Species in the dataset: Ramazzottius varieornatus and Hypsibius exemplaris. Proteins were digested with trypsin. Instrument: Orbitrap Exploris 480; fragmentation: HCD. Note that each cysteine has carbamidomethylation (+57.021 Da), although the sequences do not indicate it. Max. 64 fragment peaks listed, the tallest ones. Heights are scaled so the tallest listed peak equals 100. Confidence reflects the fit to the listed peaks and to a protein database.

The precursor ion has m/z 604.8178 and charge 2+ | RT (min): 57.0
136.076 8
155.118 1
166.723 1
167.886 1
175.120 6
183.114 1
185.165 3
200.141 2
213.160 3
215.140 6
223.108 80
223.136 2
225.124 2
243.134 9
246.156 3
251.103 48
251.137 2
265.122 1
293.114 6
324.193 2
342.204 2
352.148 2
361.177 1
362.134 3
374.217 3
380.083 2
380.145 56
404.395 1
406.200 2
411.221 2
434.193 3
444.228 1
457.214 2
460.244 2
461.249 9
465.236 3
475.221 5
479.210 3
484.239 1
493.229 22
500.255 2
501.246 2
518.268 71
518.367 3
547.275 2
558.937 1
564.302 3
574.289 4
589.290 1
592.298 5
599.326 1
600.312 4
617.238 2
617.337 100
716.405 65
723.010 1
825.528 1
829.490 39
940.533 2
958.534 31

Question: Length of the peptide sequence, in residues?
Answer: Number of residues: 11.

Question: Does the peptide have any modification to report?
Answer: Nope.

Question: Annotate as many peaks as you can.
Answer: 175.120 y1, 246.156 y2, 374.217 y3, 461.249 y4, 518.268 y5, 617.337 y6, 716.405 y7, 829.490 y8, 958.534 y9, 251.103 b2, 380.145 b3, 493.229 b4, 592.298 b5, 500.255 y5-H2O, 501.246 y5-NH3, 599.326 y6-H2O, 600.312 y6-NH3, 362.134 b3-H2O, 475.221 b4-H2O, 574.289 b5-H2O, 223.108 a2, 352.148 a3, 465.236 a4, 564.302 a5, 185.165 int. LV-CO, 213.160 int. LV, 215.140 int. EL-CO, 225.124 int. EL-H2O, 243.134 int. EL, 293.114 int. YE, 324.193 int. ELV-H2O, 342.204 int. ELV, 406.200 int. YEL, 136.076 Imm-Y

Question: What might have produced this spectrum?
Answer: SYELVVGSQAR (firm, 99%)